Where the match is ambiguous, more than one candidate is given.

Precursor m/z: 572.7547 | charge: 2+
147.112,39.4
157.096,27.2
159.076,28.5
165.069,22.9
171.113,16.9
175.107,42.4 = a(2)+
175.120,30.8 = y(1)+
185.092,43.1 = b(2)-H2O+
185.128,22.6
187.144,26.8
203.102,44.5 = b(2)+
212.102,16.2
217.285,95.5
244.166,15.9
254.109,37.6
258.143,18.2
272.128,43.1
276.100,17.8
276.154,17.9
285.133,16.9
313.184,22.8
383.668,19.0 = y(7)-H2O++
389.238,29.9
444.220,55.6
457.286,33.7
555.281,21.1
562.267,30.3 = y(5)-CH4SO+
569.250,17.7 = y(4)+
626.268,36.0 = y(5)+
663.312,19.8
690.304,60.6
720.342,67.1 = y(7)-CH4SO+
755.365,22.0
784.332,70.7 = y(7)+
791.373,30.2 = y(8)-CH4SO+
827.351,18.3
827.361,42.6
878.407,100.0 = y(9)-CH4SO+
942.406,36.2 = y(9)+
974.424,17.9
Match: TTSAGTGGM(+15.99)W(+3.99)R
Confidence in the match: 85%
Modified residues: oxidation on M9 and oxidation to kynurenine on W10 | Molecular formula: C45H73N15O18S | Calculated mass: 1143.4979 Da | Explained intensity: 41% | Backbone bonds with an ion: 5 of 10 | Source protein: Protein transport protein Sec61 subunit beta (SEC61B, P60468) | Location: 47-57 | Protein's organism: Homo sapiens | Measured neutral mass: 1143.495 Da | Stretches of unproven order: S3-A4, G5-T6, G8-W10

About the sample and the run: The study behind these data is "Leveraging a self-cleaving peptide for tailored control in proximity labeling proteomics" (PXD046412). This sample is of Homo sapiens origin. Recorded for this sample: material: cells; extract: streptavidin pull-down of biotinylated proteins. Protease used: trypsin. Instrument: Q Exactive HF. Fragment peaks have been charge-reduced to 1+ wherever their charge could be determined.